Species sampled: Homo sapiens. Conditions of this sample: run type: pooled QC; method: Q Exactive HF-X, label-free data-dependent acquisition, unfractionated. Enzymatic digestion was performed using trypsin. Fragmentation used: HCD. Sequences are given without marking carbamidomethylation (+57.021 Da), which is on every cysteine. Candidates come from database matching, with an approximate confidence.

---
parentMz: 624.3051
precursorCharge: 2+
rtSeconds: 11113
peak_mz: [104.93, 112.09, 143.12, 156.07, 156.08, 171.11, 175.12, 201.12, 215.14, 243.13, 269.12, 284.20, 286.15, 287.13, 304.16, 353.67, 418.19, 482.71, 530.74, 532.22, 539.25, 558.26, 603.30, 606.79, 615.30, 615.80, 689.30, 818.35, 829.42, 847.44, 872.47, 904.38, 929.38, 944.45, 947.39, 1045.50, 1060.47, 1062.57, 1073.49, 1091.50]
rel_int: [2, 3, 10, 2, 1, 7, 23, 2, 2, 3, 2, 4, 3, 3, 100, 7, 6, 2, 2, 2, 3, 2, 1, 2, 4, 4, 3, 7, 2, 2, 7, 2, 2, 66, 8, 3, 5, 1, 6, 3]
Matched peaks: y2 at 304.16, b8 at 944.45, y1 at 175.12, a2 at 143.12, y7-NH3 at 947.39, y5++ at 353.67, y6-NH3 at 818.35, b2 at 171.11, y6++ at 418.19, b9 at 1073.49, y8-NH3 at 1060.47, b3 at 284.20, parent-NH3++ at 615.80, parent-H2O++ at 615.30, internal LE at 243.13, y8++ at 539.25, y5-NH3 at 689.30, immonium R-NH3 at 112.09, a9 at 1045.50, y2-H2O at 286.15, y2-NH3 at 287.13, y8-NH3++ at 530.74, b7 at 829.42, internal LE-CO at 215.14, y4-NH3 at 558.26, internal EMRD at 532.22, y7++ at 482.71
Shortlist:
  GLLEEMRDER - 0.99
PTMs: none | Formula: C50H86N16O19S | Calculated mass: 1246.5976 Da | Mass error: -1.6 ppm | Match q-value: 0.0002 | Measured neutral mass: 1246.596 Da | Cleavage: one end was not made by the enzyme